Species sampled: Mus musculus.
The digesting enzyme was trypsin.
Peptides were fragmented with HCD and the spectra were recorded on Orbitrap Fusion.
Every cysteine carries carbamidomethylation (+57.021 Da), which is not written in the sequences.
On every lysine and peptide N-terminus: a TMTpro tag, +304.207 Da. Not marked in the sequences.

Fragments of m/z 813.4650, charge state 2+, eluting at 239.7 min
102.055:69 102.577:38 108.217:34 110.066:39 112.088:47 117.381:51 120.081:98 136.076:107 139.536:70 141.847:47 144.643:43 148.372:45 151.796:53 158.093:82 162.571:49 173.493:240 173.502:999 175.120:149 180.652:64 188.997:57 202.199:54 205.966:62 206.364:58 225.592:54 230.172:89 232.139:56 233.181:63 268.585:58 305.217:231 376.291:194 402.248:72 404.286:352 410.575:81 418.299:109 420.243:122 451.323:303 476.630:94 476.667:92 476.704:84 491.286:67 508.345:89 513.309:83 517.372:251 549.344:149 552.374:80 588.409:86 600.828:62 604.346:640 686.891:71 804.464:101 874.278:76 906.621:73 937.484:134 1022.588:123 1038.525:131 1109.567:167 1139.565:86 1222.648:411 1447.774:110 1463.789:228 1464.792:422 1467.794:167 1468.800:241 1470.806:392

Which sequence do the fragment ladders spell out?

The neutral mass calculated from the precursor m/z 813.4650 and charge 2+ is 1624.915 Da.

Start at 19.018 (water plus a proton) and follow the y series from the C-terminus:
y1 175.120: +156.102 = R
y2 232.139: +57.019 = G
y4 402.248: +170.109 = perhaps A + V, or G + L/I (order unknown)
y6 604.346: +202.098 = perhaps T + T
y? 937.484: +333.138 = perhaps F + W (order unknown)
y? 1038.525: +101.041 = T
y? 1109.567: +71.042 = A
y? 1222.648: +113.081 = L/I
Whole peptide (MH+) minus the last y ion: 403.27 = V with the terminal +304.21

b series, N-terminal residue first, counted from a proton (1.007):
b1 404.286: +403.279 = V with the terminal +304.21
b2 517.372: +113.086 = L/I
b3 588.409: +71.037 = A
b? 1022.588: +434.179 = a gap, left open

These steps get as far as VLAT(333.138 Da)(202.098 Da)(170.109 Da)GR, leaving the gaps open. Mass does not tell L from I, so L stands for either.

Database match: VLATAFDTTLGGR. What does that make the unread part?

Gap 333.138 -> AFD (333.132)
Gap 202.098 -> TT (202.095)
Gap 170.109 -> LG (170.106)
Whole peptide: calculated 1624.911 Da, measured 1624.915.

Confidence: 0.99
Ion assignments: 604.346: y6+, 1222.648: y12+, 404.286: b1+, 517.372: b2+, 305.217: whole tag, 376.291: a1+, 1109.567: y11+, 175.120: y1+, 937.484: y9+, 1038.525: y10+, 1022.588: b7+, 804.464: prec-H2O++, 120.081: imm(F), 588.409: b3+, 158.093: y1-NH3+, 402.248: y4+, 232.139: y2+, 112.088: imm(R-NH3)